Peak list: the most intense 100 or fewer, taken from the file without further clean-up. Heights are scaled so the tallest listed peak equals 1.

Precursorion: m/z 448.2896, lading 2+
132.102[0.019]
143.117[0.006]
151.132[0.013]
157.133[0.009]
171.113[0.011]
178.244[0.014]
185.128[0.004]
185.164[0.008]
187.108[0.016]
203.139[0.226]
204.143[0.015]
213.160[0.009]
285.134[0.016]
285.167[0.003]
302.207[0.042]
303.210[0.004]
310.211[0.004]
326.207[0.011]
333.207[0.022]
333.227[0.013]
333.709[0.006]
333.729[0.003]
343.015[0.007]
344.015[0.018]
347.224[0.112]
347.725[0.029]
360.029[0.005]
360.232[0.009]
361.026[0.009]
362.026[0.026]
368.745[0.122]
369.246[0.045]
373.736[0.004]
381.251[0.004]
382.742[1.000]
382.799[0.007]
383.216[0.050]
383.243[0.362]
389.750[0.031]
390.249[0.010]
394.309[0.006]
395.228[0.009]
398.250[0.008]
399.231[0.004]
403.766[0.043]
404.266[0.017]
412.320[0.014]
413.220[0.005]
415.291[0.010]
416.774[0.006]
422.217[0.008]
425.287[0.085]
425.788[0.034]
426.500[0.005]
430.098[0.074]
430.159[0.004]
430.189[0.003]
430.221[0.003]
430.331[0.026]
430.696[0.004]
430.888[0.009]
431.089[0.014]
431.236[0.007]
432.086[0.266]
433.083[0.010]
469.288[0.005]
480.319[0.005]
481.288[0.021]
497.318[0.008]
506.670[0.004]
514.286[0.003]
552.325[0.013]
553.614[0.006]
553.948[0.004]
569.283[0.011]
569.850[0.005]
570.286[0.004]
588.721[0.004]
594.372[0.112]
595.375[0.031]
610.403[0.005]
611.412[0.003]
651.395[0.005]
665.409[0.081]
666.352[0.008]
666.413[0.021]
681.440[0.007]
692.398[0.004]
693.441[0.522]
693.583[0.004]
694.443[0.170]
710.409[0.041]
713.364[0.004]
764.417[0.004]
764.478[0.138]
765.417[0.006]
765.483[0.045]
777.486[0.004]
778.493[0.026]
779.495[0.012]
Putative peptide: GRAPVLVAL, likely or RGVPALVAL, unlikely
More than one peptide fits the precursor and some of the fragments.
Precursor neutral mass: 894.565 Da
Peak annotations, assuming the first: 132.10 y1, 143.12 internal VA-CO, 171.11 internal VA, 185.13 y2-H2O, 185.16 internal VL-CO, 203.14 y2, 204.14 y2 13C, 213.16 internal VL, 285.17 b3, 302.21 y3, 303.21 y3 13C, 310.21 internal PVL, 347.22 b7++, 347.73 b7++ 13C, 373.74 b8-H2O++, 381.25 internal APVL, 382.74 b8++, 383.24 b8++ 13C, 415.29 y4, 480.32 internal PVLVA, 481.29 b5, 594.37 b6, 595.38 b6 13C, 693.44 b7, 694.44 b7 13C, 764.48 b8, 765.48 b8 13C

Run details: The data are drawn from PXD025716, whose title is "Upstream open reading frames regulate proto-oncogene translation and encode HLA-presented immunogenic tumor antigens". Species: Homo sapiens. Conditions of this sample: material: CD34-enriched hematopoietic progenitor cells from mobilized blood; clinical group: benign (no hematological malignancy); extract: HLA class I peptides (W6/32 immunoaffinity); method: nano-LC-MS/MS, Orbitrap Fusion Lumos, CID, positive. Digestion protocol: none (no protease). Which fragmentation method? CID.